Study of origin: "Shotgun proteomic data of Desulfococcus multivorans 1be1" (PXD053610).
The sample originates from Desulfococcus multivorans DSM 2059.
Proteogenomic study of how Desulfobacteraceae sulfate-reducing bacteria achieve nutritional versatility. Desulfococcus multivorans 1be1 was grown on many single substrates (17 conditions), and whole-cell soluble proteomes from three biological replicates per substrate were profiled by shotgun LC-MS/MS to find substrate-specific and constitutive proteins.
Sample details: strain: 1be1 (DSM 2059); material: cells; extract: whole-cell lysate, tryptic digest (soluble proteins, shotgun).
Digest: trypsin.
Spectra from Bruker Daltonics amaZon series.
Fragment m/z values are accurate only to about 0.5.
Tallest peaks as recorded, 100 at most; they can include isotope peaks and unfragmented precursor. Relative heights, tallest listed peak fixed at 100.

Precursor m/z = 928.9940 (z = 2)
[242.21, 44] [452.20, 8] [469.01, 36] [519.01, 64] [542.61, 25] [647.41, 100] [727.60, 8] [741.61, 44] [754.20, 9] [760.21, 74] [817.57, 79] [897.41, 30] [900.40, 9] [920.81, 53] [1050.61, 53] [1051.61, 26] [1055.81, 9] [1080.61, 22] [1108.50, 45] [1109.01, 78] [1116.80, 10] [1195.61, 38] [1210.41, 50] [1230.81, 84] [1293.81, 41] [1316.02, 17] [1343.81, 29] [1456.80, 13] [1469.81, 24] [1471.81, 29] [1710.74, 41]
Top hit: VLVSDNLGEIGIQMLQK
Certainty: confident
Close rivals: none
PTMs: none
Theoretical neutral mass: 1856.0077 Da
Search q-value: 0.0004
Species: Desulfococcus multivorans
Precursor neutral mass: 1855.973 Da
Residues whose order the peaks leave open: V1-D5, N6-L7, G8-I10, L15-Q16
Annotated peaks:
mz,ion
519.01,y4+
647.41,y5+
741.61,b7+
760.21,y6+
817.57,y7+
1080.61,b11-NH3+
1116.80,y10+
1343.81,y12+
1469.81,b14+
1710.74,b16+